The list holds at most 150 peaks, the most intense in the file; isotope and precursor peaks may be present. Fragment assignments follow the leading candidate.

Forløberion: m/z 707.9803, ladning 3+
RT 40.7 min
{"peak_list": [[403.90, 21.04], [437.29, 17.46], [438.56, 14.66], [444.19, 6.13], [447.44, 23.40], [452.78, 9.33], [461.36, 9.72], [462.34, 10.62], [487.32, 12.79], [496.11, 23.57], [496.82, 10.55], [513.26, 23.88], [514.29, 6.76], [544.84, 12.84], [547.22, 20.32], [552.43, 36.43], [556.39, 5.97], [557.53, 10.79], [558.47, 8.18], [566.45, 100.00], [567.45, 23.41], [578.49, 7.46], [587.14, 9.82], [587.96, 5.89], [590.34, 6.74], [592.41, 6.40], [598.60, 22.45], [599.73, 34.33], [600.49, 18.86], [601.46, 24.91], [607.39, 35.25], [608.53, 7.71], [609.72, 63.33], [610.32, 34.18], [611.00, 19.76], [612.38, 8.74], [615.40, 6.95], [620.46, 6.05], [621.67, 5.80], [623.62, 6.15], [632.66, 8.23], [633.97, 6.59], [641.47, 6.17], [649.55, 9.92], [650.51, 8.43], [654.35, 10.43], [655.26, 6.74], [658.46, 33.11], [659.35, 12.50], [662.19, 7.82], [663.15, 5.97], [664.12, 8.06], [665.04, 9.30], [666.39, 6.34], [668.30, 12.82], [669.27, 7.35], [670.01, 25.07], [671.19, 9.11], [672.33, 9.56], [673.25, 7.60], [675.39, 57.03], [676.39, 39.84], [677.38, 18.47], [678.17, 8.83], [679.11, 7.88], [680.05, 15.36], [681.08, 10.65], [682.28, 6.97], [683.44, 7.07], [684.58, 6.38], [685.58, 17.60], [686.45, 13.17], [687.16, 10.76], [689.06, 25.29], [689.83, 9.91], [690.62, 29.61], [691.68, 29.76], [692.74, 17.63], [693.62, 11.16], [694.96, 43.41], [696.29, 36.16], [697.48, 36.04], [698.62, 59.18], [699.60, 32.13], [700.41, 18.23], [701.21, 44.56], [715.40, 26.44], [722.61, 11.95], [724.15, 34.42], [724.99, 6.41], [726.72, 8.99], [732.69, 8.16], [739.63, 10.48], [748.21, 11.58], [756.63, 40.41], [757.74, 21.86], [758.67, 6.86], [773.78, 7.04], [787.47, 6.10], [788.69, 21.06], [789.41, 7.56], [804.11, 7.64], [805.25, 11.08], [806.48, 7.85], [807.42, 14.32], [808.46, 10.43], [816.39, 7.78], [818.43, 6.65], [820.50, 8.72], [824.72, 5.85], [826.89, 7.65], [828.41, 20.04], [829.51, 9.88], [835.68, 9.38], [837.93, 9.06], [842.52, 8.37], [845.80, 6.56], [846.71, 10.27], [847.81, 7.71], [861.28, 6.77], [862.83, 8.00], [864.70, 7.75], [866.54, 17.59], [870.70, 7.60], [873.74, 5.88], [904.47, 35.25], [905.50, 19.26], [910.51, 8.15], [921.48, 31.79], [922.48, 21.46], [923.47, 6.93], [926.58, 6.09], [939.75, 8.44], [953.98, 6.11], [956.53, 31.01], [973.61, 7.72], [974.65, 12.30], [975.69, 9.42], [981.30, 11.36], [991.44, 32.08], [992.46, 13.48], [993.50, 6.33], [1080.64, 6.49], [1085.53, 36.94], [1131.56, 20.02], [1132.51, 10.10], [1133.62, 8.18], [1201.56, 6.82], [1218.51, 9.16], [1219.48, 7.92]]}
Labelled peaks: 547.22 is y4, 807.42 is y6 +ME, 921.48 is y7 +N, 1131.56 is y9 +PI, 566.45 is y9++, 1218.51 is y10 +S, 756.63 is y13++ +PPV, 805.25 is b7, 904.47 is b8 +V, 991.44 is b9 +S, 544.84 is b10++ +P, 658.46 is b12++ +IN, 724.15 is b13++ +M, 788.69 is b14++ +E, 974.65 is b17++ +DQE, 789.41 is y6-H2O, 513.26 is b5-H3PO4, 447.44 is b9-H3PO4++, 552.43 is b11-H3PO4++, 739.63 is b14-H3PO4++, 609.72 is y10++ or b12-H3PO4++, 675.39 is precursor-H3PO4+++, 514.29 is b5-H3PO4 13C, 905.50 is b8 13C, 922.48 is y7 13C, 992.46 is b9 13C, 1132.51 is y9 13C, 1219.48 is y10 13C
What it could be: {"SRDAT[Phospho]PPVSPINMEDQER": "moderate, 70%", "S[Phospho]RDATPPVSPINMEDQER": "very low, 20%"}
The fragments leave the site open.
From protein: Transcription factor JunB (JUNB, P17275)
Position in protein: 251-268
Organism: Homo sapiens
Precursor neutral mass: 2120.919 Da

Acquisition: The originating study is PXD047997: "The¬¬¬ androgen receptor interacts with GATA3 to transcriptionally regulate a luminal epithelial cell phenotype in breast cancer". The material is from Homo sapiens. Recorded for this sample: material: breast cancer cell line chromatin; extract: chromatin immunoprecipitation (RIME). Cleavage enzyme: trypsin. The instrument was LTQ Orbitrap Velos, and the fragmentation method was CID. Fragment m/z values are accurate only to about 0.5.